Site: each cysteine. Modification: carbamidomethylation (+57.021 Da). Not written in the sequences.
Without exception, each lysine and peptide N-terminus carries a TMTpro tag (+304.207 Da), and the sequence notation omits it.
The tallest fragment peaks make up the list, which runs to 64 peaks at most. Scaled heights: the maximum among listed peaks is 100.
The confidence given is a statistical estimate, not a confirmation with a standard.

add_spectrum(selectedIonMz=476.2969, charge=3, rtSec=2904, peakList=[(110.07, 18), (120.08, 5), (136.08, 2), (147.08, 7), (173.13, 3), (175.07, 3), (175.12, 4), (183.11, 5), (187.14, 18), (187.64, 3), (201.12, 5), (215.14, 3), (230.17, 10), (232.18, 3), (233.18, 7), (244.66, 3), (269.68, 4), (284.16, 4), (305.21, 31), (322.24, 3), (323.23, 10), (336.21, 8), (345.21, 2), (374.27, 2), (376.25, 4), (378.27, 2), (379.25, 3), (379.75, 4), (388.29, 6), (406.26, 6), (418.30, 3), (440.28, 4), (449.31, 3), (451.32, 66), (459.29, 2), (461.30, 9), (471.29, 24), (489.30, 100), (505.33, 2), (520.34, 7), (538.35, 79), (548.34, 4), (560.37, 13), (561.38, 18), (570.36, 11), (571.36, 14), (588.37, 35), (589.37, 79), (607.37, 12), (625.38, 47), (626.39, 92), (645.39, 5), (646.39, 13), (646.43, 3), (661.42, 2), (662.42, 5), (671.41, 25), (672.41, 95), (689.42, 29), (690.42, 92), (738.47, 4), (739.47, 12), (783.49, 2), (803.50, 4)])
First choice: PSVTISSK
Est. probability: 99%
Modifications: only the fixed ones
Formula: C51[13C]14H113N11[15N]4O19
Precursor mass error: +0.0 ppm
Matched intensity: 49%
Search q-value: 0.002
From protein: Neurofilament medium polypeptide (Nefm, P12839)
Location: 428-435
Taxon: Rattus norvegicus
Observed mass: 1425.869 Da
Cleavage: one end was not made by the enzyme
Stretches of unproven order: P1-S2
Assigned peaks: 147.08 is SS-CO internal, 173.13 is VT-CO internal, 175.07 is SS internal, 183.11 is VT-H2O internal, 187.14 is TI-CO internal, 201.12 is VT internal, 215.14 is TI internal, 269.68 is y2++, 305.21 is tag ion, 374.27 is a1, 451.32 is y1, 461.30 is a2, 471.29 is b2-H2O, 489.30 is b2, 520.34 is y2-H2O, 538.35 is y2, 560.37 is a3, 570.36 is b3-H2O, 588.37 is b3, 607.37 is y3-H2O, 625.38 is y3, 661.42 is a4, 671.41 is b4-H2O, 689.42 is b4, 738.47 is y4

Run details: Sample: Rattus norvegicus. Experimental condition: material: hippocampus; time: aged (70 weeks old at start); tmt mix: ethanol gavage and water gavage rats; fraction: 12. Peptides were produced with trypsin as the protease. Instrument: Q Exactive HF.